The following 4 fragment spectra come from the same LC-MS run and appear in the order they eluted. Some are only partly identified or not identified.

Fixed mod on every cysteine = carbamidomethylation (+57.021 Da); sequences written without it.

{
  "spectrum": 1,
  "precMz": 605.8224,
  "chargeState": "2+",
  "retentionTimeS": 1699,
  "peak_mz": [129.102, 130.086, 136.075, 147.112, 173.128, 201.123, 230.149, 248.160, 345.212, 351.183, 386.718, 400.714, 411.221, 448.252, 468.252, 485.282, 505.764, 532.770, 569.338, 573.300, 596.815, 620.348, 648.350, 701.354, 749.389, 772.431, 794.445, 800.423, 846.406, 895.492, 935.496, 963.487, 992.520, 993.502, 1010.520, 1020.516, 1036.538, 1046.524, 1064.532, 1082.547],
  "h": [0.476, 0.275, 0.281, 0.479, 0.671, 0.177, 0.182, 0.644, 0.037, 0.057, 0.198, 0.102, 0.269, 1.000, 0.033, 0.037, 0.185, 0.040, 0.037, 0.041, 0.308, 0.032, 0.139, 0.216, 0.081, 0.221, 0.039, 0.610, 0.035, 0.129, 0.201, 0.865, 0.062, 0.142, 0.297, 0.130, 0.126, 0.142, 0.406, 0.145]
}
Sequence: SLDTRQVYTK, very high
Mass error: -4.2 ppm
What each peak is:
y1 +K 147.112
y2 +T 248.160
y3 +Y 411.221
y6 +RQV 794.445
y7 +T 895.492
y7 2+ 448.252
y8 +D 1010.520
y8 2+ 505.764
b2 +SL 201.123
b5 +DTR 573.300
b6 +Q 701.354
b6 2+ 351.183
b7 +V 800.423
b7 2+ 400.714
b8 +Y 963.487
b9 +T 1064.532
b9 2+ 532.770
y1-H2O 129.102
y1-NH3 130.086
y2-H2O 230.149
y8-H2O 992.520
y8-NH3 993.502
b9-H2O 1046.524
a2 173.128
a7 772.431
a8 935.496
a9 1036.538
precursor-H2O 2+ 596.815
internal-TRQV 485.282
Y immonium 136.075

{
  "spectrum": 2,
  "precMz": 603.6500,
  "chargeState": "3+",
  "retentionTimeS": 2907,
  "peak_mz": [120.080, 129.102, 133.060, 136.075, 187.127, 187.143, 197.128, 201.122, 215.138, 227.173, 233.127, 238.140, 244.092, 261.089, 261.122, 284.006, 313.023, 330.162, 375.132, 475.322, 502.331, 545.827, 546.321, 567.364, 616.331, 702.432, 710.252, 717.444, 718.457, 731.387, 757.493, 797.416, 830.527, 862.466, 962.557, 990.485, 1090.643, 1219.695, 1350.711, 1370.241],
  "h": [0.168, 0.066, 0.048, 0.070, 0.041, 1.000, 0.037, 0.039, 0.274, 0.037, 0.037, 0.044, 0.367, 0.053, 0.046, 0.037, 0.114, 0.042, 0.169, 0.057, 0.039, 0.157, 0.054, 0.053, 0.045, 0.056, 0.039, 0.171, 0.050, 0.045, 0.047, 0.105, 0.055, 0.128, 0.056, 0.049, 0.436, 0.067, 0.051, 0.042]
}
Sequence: TLDQMEPYLIELSKK with an M+1 precursor, low; alternatively TLDQ(deam)MEPYLIELSKK, very low
What each peak is (first sequence):
y4 475.322
y6 +IE 717.444
y7 +L 830.527
y9 +PY 1090.643
y9 2+ 545.827
y10 +E 1219.695
y11 +M 1350.711
y13 2+ +DQ 797.416
b2 +TL 215.138
b3 +D 330.162
y1-H2O 129.102
y12-NH3 2+ 731.387
b2-H2O 197.128
a2 187.143
internal-LS 201.122
internal-LI 227.173
internal-PY-CO 233.127
internal-DQ 244.092
internal-ME 261.089
internal-PY 261.122
internal-DQM 375.132
internal-PYLIE 616.331
Y immonium 136.075

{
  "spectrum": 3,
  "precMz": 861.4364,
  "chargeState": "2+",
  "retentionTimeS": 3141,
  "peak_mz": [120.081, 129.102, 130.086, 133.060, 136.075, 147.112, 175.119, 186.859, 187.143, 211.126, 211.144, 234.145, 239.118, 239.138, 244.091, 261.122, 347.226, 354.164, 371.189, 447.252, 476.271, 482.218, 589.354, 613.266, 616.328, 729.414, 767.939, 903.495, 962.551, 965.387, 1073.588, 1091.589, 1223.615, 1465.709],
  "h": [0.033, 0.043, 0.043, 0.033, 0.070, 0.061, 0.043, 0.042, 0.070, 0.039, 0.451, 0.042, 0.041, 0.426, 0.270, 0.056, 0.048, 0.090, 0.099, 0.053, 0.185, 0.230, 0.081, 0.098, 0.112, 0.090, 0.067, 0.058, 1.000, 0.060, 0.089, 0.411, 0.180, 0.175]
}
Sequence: (ac)-TLDQMEPYLIELSK, very high
Mass error: -0.6 ppm
What each peak is:
y1 +K 147.112
y2 +S 234.145
y3 +L 347.226
y4 +E 476.271
y5 +I 589.354
y8 +PYL 962.551
y9 +E 1091.589
y12 +DQM 1465.709
y1-H2O 129.102
y1-NH3 130.086
y9-H2O 1073.588
b2-H2O 239.138
b3-H2O 354.164
b4-H2O 482.218
b5-H2O 613.266
internal-DQ 244.091
internal-PY 261.122
internal-PYLIE 616.328
internal-PYLIEL 729.414
Y immonium 136.075

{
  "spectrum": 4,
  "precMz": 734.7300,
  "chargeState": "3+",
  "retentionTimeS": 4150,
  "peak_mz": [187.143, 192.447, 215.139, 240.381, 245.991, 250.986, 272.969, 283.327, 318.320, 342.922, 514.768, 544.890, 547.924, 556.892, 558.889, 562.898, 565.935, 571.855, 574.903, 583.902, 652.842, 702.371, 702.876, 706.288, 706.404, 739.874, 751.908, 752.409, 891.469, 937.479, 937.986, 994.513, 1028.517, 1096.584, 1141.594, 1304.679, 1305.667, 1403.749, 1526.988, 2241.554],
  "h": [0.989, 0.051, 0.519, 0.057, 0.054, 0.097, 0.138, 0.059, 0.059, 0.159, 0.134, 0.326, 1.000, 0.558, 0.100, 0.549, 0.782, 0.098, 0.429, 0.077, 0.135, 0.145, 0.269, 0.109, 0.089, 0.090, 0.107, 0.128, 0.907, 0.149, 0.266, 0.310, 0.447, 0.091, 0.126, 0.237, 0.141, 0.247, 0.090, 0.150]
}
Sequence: TLIDQQVVYIHPSSALFNR with an M+1 precursor, high
What each peak is:
y8 891.469
y9 +H 1028.517
y9 2+ 514.768
y10 +I 1141.594
y11 +Y 1304.679
y11 2+ 652.842
y12 +V 1403.749
y12 2+ 702.371
y13 2+ +V 751.908
y16 2+ +DQQ 937.479
b2 +TL 215.139
a2 187.143
y12 2+ 13C 702.876
y13 2+ 13C 752.409
y16 2+ 13C 937.986

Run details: The sample was obtained from Homo sapiens. Digestion was done with trypsin. The technique used to fragment the peptides was HCD.